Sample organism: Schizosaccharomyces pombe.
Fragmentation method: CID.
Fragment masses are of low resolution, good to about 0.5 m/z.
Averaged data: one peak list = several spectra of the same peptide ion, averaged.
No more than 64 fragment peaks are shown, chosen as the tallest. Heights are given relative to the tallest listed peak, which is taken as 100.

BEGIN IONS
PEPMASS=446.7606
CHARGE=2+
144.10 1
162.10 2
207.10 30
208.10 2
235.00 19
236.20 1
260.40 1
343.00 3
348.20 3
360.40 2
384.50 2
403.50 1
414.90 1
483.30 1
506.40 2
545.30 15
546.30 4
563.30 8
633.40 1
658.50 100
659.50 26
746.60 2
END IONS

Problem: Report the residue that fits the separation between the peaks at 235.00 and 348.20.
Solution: A residue mass of 113.08, that of leucine or isoleucine (L/I), matches the observed gap of 113.20.

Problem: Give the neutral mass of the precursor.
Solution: 891.507 Da; that is (m/z − 1.00728) times 2.

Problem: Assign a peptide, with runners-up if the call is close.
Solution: SFIDAVIK
Reliability: 99%
Lower-ranked matches: none

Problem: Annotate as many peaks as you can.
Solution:
545.30 y5
658.50 y6
235.00 b2
348.20 b3
633.40 b6
746.60 b7
207.10 a2
546.30 y5 13C
659.50 y6 13C

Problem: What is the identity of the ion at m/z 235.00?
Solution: At m/z 235.00 the ion is b2, which denotes the first 2 residues (SF), charge 1+.

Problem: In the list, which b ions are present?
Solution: b2, b3, b6 and b7.

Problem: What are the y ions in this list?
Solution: y5 and y6.